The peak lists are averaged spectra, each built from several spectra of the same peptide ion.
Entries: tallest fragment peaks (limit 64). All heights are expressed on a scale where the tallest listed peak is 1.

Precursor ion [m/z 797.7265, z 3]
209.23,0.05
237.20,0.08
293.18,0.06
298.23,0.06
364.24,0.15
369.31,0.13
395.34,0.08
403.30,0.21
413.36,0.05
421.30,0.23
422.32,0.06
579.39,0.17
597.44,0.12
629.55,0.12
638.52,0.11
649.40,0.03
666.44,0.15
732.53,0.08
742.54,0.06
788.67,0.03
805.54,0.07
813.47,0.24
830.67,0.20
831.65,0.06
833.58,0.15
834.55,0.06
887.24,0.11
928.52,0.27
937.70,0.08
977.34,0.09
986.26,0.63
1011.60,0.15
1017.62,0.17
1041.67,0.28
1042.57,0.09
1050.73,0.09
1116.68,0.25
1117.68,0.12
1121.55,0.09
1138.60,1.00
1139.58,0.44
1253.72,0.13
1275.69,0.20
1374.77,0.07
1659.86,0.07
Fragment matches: y(3)+ +C[Carbamidomethyl]GK at 364.24 | y(5)+ +TN at 579.39 | y(6)+ +S at 666.44 | y(7)+ +F at 813.47 | y(8)+ +D at 928.52 | y(10)+ +PL at 1138.60 | y(11)+ +H at 1275.69 | y(11)++ at 638.52 | y(12)+ +V at 1374.77 | y(15)+ +GVE at 1659.86 | y(15)++ at 830.67 | y(16)++ +I at 887.24 | y(17)++ +T at 937.70 | y(18)++ +P at 986.26 | y(19)++ +E at 1050.73 | b(3)+ +KYE at 421.30 | b(7)++ at 395.34 | b(9)+ +VE at 1017.62 | b(10)+ +V at 1116.68 | b(11)+ +H at 1253.72 | y(6)-NH3+ at 649.40 | y(10)-NH3+ at 1121.55 | y(11)-H2O++ at 629.55 | b(3)-H2O+ at 403.30 | b(6)+ or b(13)++ at 732.53 | y(9)+ or y(19)-H2O++ at 1041.67 | b(3)+ isotope at 422.32 | b(10)+ isotope at 1117.68 | y(10)+ isotope at 1139.58
Peptide: KYEPTIGVEVHPLDFSTNC[Carbamidomethyl]GK (very high, 99%)
PTMs: carbamidomethylation on C19
Chemical formula: C106H163N27O34S
Calculated monoisotopic mass: 2390.1576 Da
Share of listed intensity explained: 82%
Backbone bonds with an ion: 14 of 20

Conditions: Sample from Zea mays. The fragments were produced by HCD. Fragment m/z values are accurate only to about 0.5.